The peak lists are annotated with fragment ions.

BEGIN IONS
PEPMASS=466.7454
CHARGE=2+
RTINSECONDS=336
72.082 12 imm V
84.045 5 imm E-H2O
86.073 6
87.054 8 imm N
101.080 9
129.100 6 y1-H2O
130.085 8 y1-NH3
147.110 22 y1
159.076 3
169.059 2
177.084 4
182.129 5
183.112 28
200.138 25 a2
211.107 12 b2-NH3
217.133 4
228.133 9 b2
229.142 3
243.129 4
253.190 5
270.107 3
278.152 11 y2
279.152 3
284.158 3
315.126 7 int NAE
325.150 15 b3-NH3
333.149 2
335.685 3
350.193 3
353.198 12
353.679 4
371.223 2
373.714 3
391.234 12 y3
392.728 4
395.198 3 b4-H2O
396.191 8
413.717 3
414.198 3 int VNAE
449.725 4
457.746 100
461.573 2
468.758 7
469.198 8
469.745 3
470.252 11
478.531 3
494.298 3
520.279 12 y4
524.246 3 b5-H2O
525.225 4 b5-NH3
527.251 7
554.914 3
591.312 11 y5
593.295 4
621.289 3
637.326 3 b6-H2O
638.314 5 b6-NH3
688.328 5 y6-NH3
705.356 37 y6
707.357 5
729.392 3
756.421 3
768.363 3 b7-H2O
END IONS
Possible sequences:
1. QVNAELMK - 99%
Backbone bonds with an ion: 6 of 7 | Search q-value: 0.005 | Source protein: Ornithine carbamoyltransferase, catabolic (arcB, Q88P53) | Position in protein: 255-262 | Organism: Pseudomonas putida | Observed mass: 931.476 Da | Residues the ladder does not order: Q1-V2

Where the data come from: Origin (species): Pseudomonas putida KT2440. Digestion protease: trypsin. MS/MS acquired on 6550 iFunnel Q-TOF LC/MS.